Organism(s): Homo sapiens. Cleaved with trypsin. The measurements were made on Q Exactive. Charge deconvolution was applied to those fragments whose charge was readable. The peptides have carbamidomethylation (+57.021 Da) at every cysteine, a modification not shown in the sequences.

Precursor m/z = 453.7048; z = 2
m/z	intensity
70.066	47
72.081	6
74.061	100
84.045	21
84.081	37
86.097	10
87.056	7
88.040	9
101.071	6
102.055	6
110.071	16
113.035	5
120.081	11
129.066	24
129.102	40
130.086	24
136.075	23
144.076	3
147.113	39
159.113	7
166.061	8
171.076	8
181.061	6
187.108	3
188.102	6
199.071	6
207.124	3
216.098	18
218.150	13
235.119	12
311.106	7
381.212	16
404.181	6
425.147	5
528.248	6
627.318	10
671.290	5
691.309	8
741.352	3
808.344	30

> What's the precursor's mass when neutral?
905.395 Da [(m/z − 1.00728) × 2].

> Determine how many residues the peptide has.
It contains 7 residues.

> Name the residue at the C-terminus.
K (lysine).

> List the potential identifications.
TNYM[Oxidation]YAK
ID confidence: firm
Close rivals: none

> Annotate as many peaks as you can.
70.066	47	?
72.081	6	?
74.061	100	a_1
84.045	21	?
84.081	37	K-NH3 immonium
86.097	10	?
87.056	7	N immonium
88.040	9	?
101.071	6	?
102.055	6	?
110.071	16	?
113.035	5	?
120.081	11	?
129.066	24	?
129.102	40	y_1-H2O
130.086	24	y_1-NH3
136.075	23	Y immonium
144.076	3	?
147.113	39	y_1
159.113	7	?
166.061	8	?
171.076	8	?
181.061	6	?
187.108	3	?
188.102	6	a_2
199.071	6	b_2-NH3
207.124	3	?
216.098	18	b_2
218.150	13	y_2
235.119	12	?
311.106	7	internal YM[Oxidation]
381.212	16	y_3
404.181	6	?
425.147	5	internal NYM[Oxidation]
528.248	6	y_4
627.318	10	?
671.290	5	?
691.309	8	y_5
741.352	3	y_6-CH4SO
808.344	30	?

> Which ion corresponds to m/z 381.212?
m/z 381.212 is due to y_3, that is, the last 3 residues (YAK), charge 1+.

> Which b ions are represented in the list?
b2.

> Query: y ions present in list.
y1, y2, y3, y4 and y5.